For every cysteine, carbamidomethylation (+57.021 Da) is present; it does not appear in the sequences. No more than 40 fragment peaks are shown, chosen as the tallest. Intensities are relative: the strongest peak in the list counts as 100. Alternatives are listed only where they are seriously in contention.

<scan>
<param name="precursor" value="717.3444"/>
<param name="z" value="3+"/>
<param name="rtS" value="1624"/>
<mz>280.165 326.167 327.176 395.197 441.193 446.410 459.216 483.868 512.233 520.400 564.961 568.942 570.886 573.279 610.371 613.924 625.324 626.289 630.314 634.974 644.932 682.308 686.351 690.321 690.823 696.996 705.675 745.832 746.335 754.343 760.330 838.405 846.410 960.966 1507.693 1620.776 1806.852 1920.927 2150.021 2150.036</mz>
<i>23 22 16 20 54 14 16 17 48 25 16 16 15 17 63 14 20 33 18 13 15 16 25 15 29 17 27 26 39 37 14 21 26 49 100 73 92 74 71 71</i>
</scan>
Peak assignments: 686.351 -> y6 | 626.289 -> y11²⁺ | 690.321 -> y12²⁺ | 1507.693 -> y13 | 754.343 -> y13²⁺ | 1620.776 -> y14 | 846.410 -> y15²⁺ | 1806.852 -> y16 | 459.216 -> b4 | 745.832 -> y13-NH3²⁺ | 326.167 -> b3-H2O | 441.193 -> b4-H2O | 512.233 -> b5-H2O | 625.324 -> b6-H2O | 2150.021 -> prec | 746.335 -> y13-NH3²⁺ isotope
Peptide candidates:
* ETLDALQQENANHPDLADR, 90%
PTMs: none
Elemental formula: C88H140N28O35
Mass error: +3.6 ppm
Intensity explained: 53%
Bonds covered: 7 of 18
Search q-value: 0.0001
From protein: RNA polymerase-binding transcription factor DksA (dksA, Q57D94)
Taxon: Brucella abortus
Measured neutral mass: 2149.011 Da

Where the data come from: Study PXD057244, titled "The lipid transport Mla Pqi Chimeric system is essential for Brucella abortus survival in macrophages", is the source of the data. In terms of species, the sample is from Brucella abortus. Sample conditions: material: cell lysate; extract: Strep-tag affinity pull-down of MpcA (MagStrep XT beads). Protein cleavage by trypsin. Recorded on timsTOF Pro.